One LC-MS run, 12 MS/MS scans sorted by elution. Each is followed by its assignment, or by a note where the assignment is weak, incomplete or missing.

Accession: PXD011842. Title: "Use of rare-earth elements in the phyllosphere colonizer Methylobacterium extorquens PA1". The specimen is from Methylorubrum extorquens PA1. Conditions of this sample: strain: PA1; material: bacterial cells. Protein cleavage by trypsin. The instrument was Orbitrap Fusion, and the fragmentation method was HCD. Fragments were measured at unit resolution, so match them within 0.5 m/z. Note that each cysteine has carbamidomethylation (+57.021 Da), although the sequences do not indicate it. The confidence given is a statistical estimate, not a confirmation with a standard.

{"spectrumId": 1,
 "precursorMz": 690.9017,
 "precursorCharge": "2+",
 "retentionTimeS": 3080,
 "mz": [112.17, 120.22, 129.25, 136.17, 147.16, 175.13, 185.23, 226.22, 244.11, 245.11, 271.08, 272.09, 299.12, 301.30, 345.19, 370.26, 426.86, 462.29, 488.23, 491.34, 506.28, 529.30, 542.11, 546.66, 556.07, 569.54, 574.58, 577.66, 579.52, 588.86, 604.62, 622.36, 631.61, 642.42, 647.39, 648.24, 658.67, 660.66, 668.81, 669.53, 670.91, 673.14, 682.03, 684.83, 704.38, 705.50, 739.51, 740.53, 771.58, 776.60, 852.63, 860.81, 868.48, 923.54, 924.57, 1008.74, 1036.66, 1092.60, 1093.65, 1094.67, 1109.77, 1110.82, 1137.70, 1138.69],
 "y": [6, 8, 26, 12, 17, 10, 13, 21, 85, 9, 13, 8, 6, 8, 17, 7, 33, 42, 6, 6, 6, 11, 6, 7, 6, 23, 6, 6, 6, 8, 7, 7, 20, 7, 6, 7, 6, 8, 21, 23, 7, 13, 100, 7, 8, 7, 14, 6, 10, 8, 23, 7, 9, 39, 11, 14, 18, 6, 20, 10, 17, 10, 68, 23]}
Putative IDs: {"(carb)-ARPNASVIALTPK": "uncertain"}
Fragment ions:
- 682.03: precursor-H2O++
- 244.11: y_2
- 1137.70: b_11
- 462.29: b_9++
- 923.54: b_9
- 426.86: b_8++
- 129.25: y_1-H2O
- 1138.69: b_11 isotope
- 852.63: b_8
- 569.54: b_11++
- 226.22: y_2-H2O
- 1093.65: y_11-NH3
- 1036.66: b_10
- 147.16: y_1
- 345.19: y_3
- 739.51: b_7
- 271.08: b_2
- 924.57: b_9 isotope
- 529.30: y_5
- 1094.67: y_11-NH3 isotope
- 622.36: b_6-H2O
- 642.42: y_6
- 740.53: b_7 isotope
- 556.07: y_11++
- 1092.60: y_11-H2O

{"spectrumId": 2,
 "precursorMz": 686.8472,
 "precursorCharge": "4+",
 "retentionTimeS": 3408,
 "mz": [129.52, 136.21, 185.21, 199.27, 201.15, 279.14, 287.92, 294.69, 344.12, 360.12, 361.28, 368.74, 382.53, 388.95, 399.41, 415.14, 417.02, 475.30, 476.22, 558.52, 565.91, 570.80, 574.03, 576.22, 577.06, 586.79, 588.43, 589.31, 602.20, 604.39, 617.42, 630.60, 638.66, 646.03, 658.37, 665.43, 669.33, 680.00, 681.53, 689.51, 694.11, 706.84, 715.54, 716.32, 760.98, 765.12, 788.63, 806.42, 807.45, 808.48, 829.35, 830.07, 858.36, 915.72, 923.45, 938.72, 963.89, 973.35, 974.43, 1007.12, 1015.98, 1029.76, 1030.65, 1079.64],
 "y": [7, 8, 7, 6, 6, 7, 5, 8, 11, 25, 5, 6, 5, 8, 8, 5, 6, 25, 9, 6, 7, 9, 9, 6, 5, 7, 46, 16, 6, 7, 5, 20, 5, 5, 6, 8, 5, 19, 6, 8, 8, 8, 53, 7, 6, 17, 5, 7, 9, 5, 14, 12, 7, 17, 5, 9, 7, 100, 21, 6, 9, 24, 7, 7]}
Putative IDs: {"YDSVHGRFPAEVAVEGDDIVIN(deam)GKR": "probable"}
Fragment ions:
- 973.35: b_18++
- 715.54: b_13++
- 588.43: y_5
- 475.30: y_4
- 360.12: y_3
- 1029.76: b_19++
- 630.60: b_11++
- 680.00: b_12++
- 915.72: y_8 or b_17++
- 765.12: b_14++
- 589.31: y_5 isotope
- 829.35: b_15++
- 344.12: y_6++
- 476.22: y_4 isotope
- 706.84: b_13-NH3++ or b_13-H2O++
- 136.21: immonium Y
- 294.69: y_5++
- 694.11: y_13++
- 279.14: b_2
- 565.91: b_10++
- 658.37: y_12++
- 602.20: b_5
- 361.28: y_3 isotope

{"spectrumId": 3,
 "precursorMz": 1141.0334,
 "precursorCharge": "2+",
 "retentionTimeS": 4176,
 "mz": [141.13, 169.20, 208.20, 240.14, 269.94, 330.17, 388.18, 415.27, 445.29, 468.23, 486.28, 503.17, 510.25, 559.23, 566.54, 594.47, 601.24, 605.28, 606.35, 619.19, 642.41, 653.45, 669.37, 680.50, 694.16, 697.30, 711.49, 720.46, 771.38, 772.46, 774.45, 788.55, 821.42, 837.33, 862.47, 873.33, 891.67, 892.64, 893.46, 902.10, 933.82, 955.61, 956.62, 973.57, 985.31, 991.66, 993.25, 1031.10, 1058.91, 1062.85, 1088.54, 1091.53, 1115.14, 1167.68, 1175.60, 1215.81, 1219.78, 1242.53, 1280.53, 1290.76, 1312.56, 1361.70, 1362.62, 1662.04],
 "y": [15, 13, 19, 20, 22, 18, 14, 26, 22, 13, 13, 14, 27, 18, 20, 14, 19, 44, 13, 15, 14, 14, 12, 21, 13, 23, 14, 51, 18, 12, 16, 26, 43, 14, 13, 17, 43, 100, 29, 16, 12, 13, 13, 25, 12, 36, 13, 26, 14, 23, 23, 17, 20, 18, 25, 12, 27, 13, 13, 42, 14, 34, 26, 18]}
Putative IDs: {"SGETEDSTIADLAVATN(deam)CGQIK": "secure"}
Fragment ions:
- 892.64: y_8
- 720.46: y_6
- 605.28: y_5
- 821.42: y_7
- 1290.76: y_12
- 991.66: y_9 or b_10
- 1361.70: y_13
- 893.46: y_8 isotope
- 1219.78: b_12
- 788.55: y_15++
- 1362.62: y_13 isotope
- 973.57: b_10-H2O or y_9-H2O
- 1175.60: y_11
- 1062.85: y_10
- 1088.54: b_11-H2O
- 445.29: y_4
- 601.24: b_6-H2O
- 619.19: b_6
- 388.18: y_3
- 486.28: b_5-H2O
- 606.35: y_5 isotope

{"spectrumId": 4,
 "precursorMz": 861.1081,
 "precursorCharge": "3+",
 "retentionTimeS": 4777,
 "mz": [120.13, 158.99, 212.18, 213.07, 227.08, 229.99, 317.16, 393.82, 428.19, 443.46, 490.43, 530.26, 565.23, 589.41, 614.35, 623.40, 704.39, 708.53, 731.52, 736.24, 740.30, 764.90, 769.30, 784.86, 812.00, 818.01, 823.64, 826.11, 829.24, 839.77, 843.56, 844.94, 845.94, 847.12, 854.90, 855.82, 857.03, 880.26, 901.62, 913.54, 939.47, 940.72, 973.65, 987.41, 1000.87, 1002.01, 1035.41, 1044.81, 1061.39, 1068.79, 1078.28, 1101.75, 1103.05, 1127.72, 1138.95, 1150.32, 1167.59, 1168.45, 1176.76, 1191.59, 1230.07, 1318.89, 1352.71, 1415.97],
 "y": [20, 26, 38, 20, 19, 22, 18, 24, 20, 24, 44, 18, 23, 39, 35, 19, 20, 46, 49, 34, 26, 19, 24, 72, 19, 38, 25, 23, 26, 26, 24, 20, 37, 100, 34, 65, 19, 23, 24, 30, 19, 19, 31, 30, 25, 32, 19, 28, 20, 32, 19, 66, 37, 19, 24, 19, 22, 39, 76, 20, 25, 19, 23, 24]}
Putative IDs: {"(carb)-SVSEYGDKVSAADKGAIESAITALR": "outside chance"}
Fragment ions:
- 1176.76: y_23++
- 784.86: y_23+++
- 1101.75: y_11
- 731.52: y_7
- 708.53: y_14++
- 212.18: b_2-H2O
- 818.01: y_24+++
- 1068.79: y_21++
- 973.65: y_9
- 987.41: y_20++
- 1044.81: y_10
- 1415.97: y_14
- 769.30: b_15++
- 843.56: y_8-NH3
- 1352.71: b_13
- 428.19: b_4-H2O
- 317.16: b_3

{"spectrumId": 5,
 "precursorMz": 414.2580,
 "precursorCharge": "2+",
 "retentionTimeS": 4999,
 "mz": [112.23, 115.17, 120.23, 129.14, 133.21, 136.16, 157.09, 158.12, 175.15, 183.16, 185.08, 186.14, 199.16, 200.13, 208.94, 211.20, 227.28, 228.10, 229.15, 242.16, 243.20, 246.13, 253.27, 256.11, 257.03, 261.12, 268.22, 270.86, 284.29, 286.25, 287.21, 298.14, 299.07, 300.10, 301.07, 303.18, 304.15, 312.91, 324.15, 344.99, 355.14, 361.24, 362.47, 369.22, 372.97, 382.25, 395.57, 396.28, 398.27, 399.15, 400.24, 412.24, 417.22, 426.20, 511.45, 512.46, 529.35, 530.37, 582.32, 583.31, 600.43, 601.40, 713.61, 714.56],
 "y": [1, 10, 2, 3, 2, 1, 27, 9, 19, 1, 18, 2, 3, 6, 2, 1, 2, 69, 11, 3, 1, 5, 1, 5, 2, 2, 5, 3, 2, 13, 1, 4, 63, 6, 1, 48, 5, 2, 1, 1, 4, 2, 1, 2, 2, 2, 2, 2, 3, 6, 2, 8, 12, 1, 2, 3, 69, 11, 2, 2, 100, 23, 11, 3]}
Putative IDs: {"(carb)-AIALLGAR": "probable"}
Fragment ions:
- 600.43: y_6
- 228.10: b_2
- 529.35: y_5
- 299.07: b_3
- 303.18: y_3
- 157.09: y_1-H2O
- 601.40: y_6 isotope
- 175.15: y_1
- 530.37: y_5 isotope
- 713.61: y_7
- 115.17: b_1
- 412.24: b_4
- 200.13: a_2
- 399.15: y_4-NH3
- 246.13: y_2
- 714.56: y_7 isotope
- 398.27: y_4-H2O
- 400.24: y_4-NH3 isotope
- 582.32: b_6

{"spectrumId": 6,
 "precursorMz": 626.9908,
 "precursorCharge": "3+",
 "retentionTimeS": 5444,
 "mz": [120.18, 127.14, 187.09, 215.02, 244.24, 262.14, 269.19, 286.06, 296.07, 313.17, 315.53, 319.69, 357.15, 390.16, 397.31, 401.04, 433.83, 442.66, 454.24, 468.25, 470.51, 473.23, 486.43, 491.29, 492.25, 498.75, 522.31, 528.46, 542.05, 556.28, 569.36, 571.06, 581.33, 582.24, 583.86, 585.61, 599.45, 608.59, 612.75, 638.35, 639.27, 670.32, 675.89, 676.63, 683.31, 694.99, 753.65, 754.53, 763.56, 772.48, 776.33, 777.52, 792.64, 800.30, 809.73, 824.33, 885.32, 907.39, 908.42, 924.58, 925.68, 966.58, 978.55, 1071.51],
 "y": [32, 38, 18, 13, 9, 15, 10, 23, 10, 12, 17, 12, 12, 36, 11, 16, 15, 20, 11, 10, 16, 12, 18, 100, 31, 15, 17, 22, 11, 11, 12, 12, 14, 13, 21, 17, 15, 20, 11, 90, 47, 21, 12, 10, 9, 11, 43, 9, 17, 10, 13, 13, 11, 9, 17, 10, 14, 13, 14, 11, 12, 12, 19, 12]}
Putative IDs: {"LGDAELATLADK(carb)FTQSR": "probable"}
Fragment ions:
- 491.29: y_4
- 638.35: y_5
- 639.27: y_5 isotope
- 390.16: y_3
- 120.18: immonium F
- 492.25: y_4 isotope
- 286.06: b_3
- 670.32: b_7
- 442.66: b_9++
- 809.73: b_15++
- 262.14: y_2
- 498.75: y_8++
- 433.83: b_9-H2O++
- 599.45: b_6
- 581.33: b_6-H2O
- 907.39: y_7-NH3
- 357.15: b_4
- 319.69: y_5++
- 473.23: y_4-H2O
- 924.58: y_7
- 694.99: b_13++
- 468.25: b_5-H2O

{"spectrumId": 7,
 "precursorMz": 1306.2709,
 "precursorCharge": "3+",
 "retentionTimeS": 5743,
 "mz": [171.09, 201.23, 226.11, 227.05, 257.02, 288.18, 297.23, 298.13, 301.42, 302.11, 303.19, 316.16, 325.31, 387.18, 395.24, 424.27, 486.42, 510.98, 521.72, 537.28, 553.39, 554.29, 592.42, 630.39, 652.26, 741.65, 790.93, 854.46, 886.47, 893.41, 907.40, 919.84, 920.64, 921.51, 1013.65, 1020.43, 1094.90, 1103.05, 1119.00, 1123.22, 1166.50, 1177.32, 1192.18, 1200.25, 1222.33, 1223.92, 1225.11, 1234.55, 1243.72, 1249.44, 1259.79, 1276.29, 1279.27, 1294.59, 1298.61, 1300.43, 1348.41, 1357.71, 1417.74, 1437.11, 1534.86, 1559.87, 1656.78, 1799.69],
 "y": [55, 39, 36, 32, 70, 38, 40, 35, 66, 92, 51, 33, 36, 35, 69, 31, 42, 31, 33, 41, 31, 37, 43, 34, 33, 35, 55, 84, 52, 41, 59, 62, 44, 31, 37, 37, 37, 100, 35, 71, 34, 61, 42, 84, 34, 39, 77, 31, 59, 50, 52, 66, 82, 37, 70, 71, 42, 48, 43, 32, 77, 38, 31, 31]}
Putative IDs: no reliable match

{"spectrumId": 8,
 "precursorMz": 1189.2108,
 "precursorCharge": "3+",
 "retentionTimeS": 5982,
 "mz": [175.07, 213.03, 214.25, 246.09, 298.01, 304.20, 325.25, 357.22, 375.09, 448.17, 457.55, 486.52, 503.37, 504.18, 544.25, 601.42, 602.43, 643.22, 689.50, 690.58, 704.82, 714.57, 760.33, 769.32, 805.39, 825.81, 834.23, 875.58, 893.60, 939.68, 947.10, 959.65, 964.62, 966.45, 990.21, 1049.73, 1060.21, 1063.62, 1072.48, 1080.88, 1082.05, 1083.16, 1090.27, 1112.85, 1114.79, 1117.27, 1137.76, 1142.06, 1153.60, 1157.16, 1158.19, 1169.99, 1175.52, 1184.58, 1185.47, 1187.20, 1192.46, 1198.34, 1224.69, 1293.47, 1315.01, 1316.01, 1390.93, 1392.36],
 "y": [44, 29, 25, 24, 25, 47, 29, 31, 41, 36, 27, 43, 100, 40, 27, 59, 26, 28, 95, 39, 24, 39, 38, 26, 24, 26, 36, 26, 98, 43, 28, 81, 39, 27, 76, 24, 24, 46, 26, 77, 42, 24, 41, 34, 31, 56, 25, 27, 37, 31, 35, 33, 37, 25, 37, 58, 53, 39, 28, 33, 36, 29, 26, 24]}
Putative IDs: {"QAGCALIGGETAEM(ox)PGLYDGSDYDLAGFSVGAAER at M+1": "probable"}
Fragment ions:
- 503.37: y_5
- 893.60: y_9
- 689.50: y_7
- 1080.88: y_21++
- 601.42: b_6
- 1187.20: b_23++
- 304.20: y_2
- 175.07: y_1
- 375.09: y_3
- 504.18: y_5 isotope
- 690.58: y_7 isotope
- 964.62: y_10
- 714.57: b_7
- 947.10: y_18++
- 875.58: y_9-H2O

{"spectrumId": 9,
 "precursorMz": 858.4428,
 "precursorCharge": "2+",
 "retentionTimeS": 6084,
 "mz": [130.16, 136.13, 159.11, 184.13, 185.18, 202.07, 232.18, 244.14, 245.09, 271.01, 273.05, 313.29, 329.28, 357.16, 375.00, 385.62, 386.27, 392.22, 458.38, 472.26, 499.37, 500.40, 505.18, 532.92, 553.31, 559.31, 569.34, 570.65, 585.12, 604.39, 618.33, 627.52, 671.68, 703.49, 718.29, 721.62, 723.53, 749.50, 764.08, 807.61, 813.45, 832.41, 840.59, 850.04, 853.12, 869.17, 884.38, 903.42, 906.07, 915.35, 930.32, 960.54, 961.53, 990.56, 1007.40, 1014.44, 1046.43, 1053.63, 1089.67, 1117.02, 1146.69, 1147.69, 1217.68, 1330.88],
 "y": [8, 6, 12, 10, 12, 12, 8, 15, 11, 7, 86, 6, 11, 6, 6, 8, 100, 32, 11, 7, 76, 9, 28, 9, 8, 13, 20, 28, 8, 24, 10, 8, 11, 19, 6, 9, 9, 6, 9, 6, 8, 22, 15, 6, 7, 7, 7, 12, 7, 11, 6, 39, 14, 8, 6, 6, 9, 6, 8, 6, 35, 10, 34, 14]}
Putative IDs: {"(carb)-SAALLAGEGAEVVLCGR": "probable"}
Fragment ions:
- 386.27: b_4
- 273.05: b_3
- 499.37: b_5
- 960.54: y_9
- 1146.69: y_11
- 1217.68: y_12
- 392.22: y_3
- 505.18: y_4
- 604.39: y_5
- 832.41: y_7
- 703.49: y_6
- 961.53: y_9 isotope
- 1330.88: y_13
- 903.42: y_8
- 202.07: b_2
- 1147.69: y_11 isotope
- 184.13: b_2-H2O
- 500.40: b_5 isotope
- 813.45: b_9
- 232.18: y_2
- 553.31: b_6-NH3
- 627.52: b_7
- 1089.67: y_10
- 884.38: b_10

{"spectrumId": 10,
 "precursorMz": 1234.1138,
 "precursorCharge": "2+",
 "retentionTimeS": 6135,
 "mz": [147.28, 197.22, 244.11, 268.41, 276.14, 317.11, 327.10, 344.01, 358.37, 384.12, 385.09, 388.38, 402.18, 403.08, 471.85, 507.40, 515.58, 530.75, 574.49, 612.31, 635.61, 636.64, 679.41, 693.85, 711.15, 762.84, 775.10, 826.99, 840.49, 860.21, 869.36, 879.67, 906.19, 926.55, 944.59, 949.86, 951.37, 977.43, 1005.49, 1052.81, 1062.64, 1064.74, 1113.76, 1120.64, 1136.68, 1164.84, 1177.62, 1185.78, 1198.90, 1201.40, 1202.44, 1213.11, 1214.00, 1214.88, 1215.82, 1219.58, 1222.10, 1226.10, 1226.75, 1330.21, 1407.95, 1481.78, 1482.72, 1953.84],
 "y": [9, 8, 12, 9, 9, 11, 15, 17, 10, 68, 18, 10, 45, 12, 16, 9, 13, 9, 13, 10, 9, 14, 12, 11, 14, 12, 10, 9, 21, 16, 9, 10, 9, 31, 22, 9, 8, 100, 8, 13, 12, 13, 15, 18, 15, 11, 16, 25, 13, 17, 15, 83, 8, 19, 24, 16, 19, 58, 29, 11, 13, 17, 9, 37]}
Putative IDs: {"(carb)-AETGIPVFKFDVGDLASCEAGIK": "probable"}
Fragment ions:
- 977.43: y_18++
- 384.12: b_4-H2O
- 1226.10: precursor-NH3++
- 402.18: b_4
- 840.49: b_8-H2O
- 1120.64: y_11
- 385.09: b_4-H2O isotope
- 1481.78: y_14
- 1219.58: y_12
- 327.10: b_3-H2O
- 403.08: b_4 isotope
- 244.11: b_2
- 317.11: y_3 or a_3
- 612.31: b_6
- 388.38: y_4
- 1482.72: y_14 isotope
- 147.28: y_1

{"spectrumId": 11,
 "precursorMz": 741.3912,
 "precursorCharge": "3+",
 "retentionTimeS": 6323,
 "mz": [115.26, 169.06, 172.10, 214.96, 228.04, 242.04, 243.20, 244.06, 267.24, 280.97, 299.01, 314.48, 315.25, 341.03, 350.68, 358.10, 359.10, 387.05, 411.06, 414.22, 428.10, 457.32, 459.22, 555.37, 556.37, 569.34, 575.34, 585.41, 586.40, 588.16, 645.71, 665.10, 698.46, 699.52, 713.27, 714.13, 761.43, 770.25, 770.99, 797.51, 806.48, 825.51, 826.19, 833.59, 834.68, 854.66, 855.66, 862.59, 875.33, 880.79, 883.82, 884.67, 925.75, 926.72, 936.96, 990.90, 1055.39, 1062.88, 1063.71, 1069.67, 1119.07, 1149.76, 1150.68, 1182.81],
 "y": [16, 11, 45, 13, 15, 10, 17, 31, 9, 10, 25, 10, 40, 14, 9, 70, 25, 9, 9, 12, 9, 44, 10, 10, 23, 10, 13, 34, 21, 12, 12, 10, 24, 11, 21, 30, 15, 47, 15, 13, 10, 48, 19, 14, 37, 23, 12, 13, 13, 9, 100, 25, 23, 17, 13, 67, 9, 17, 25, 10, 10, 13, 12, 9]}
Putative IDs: {"(carb)-AGADVVQIFESHAGVLPALER": "probable"}
Fragment ions:
- 883.82: y_16++
- 358.10: b_4
- 990.90: y_18++
- 770.25: y_14++
- 172.10: b_2
- 457.32: b_5
- 585.41: y_5
- 698.46: y_6
- 854.66: y_8
- 925.75: y_9
- 556.37: b_6
- 713.27: b_14++ or y_13++
- 243.20: b_3
- 926.72: y_9 isotope
- 115.26: b_1
- 1149.76: y_11
- 797.51: b_8 or y_7
- 575.34: y_11++
- 855.66: y_8 isotope
- 699.52: y_6 isotope

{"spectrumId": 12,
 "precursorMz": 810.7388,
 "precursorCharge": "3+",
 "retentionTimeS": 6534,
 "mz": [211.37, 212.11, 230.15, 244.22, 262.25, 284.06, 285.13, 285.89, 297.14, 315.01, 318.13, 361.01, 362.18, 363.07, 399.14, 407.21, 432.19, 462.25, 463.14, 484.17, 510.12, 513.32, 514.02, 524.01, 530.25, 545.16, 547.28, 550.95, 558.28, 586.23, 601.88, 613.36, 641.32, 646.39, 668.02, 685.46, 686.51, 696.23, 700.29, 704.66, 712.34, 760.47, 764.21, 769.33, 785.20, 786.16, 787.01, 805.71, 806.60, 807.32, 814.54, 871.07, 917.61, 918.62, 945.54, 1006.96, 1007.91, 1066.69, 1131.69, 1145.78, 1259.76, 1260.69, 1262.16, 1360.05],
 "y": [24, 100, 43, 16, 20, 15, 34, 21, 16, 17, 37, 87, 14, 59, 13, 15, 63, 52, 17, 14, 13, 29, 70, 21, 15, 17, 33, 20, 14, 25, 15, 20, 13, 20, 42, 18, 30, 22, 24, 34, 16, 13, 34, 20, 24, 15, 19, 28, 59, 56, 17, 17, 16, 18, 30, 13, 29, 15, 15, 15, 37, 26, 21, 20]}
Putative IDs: {"(carb)-SVMADVLQNAVNEANQQIVTDK": "probable"}
Fragment ions:
- 212.11: b_2-H2O
- 432.19: b_4
- 363.07: y_3
- 462.25: y_4
- 230.15: b_2
- 1259.76: y_11
- 547.28: b_5
- 945.54: y_8
- 1260.69: y_11 isotope
- 586.23: b_11++
- 646.39: b_6
- 262.25: y_2
- 685.46: y_6-H2O
- 463.14: y_4 isotope
- 244.22: y_2-H2O
- 558.28: y_5-NH3